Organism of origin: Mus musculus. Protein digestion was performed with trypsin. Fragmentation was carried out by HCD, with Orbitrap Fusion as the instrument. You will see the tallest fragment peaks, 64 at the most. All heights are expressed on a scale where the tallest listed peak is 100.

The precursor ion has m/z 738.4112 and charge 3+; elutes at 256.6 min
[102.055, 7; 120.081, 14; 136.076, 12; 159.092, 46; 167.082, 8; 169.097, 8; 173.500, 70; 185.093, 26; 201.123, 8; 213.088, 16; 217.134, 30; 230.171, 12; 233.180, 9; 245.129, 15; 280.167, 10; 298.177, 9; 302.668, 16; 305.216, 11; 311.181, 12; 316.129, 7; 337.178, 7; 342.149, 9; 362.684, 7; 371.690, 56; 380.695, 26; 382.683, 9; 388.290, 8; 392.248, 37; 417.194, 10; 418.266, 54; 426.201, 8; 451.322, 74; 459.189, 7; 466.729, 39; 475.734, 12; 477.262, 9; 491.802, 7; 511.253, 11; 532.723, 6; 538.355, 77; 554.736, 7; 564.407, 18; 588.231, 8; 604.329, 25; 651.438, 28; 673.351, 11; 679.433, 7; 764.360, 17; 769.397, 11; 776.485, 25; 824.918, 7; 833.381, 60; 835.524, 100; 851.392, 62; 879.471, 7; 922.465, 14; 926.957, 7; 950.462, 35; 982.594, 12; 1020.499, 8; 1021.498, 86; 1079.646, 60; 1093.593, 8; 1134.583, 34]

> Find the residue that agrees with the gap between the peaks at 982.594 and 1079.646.
The gap equals 97.052 and corresponds to proline (P), which has a residue mass of 97.053.

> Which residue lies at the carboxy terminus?
Lysine (K).

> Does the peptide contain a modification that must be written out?
Yes, list a TMTpro tag on the N-terminus, carbamidomethylation on C4 and a TMTpro tag on K15.

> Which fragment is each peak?
y1 = 451.322, y2 = 538.355, y3 = 651.438, y5 = 835.524, y5++ = 418.266, y6 = 982.594, y6++ = 491.802, y7 = 1079.646, b1 = 392.248, b3 = 604.329, b4 = 764.360, b5 = 851.392, b6 = 950.462, b7 = 1021.498, b8 = 1134.583, b5-H2O = 833.381, a6 = 922.465, int(PS-H2O) = 167.082, int(PS) = 185.093, int(SI) = 201.123, int(PD) = 213.088, int(PF-CO) = 217.134, int(PF) = 245.129, int(PSI-H2O) = 280.167, int(PSI) = 298.177, F immonium = 120.081, intact tag = 305.216

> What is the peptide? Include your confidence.
[TMTpro]-SPDC[Carbamidomethyl]SVALPFPSISK[TMTpro]
Assignment confidence: 99%

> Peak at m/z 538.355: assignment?
The peak at m/z 538.355 is the ion y2, which here means the last 2 residues (SK), charge 1+.